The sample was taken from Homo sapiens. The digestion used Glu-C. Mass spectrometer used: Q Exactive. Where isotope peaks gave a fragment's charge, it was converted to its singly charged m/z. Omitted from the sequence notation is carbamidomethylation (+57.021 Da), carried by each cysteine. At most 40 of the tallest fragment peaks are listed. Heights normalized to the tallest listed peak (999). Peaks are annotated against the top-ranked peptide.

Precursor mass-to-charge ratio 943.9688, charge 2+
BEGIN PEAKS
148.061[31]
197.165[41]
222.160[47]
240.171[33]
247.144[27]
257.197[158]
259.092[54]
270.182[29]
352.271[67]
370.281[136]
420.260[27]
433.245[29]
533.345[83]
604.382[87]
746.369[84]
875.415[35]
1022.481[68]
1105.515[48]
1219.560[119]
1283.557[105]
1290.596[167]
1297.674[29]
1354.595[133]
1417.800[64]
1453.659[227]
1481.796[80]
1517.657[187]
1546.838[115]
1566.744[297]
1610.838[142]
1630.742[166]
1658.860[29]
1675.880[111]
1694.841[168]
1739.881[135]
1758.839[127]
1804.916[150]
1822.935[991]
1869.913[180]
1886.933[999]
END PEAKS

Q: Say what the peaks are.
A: 148.061 y1 | 746.369 y6 | 875.415 y7 | 1022.481 y8 | 1283.557 y10 | 1354.595 y11 | 1517.657 y12 | 1630.742 y13 | 1758.839 y14 | 257.197 b2 | 370.281 b3 | 533.345 b4 | 604.382 b5 | 1297.674 b10 | 1481.796 b12 | 1610.838 b13 | 1739.881 b14 | 259.092 y2-18 | 1105.515 y9-64 | 1219.560 y10-64 | 1290.596 y11-64 | 1453.659 y12-64 | 1566.744 y13-64 | 1694.841 y14-64 | 240.171 b2-17 | 352.271 b3-18 | 1417.800 b12-64 | 1546.838 b13-64 | 1675.880 b14-64 | 1886.933 prec

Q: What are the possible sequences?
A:
1) KKLYANM[+15.9949]FERLAEEE 0.99

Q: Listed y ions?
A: y1, y6, y7, y8, y10, y11, y12, y13 and y14.

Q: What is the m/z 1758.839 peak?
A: At m/z 1758.839 the ion is y14, which denotes the last 14 residues (KLYANMFERLAEEE), charge 1+.

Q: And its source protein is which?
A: Peptidyl-prolyl cis-trans isomerase FKBP4 (FKBP4, Q02790), residues 408 to 422.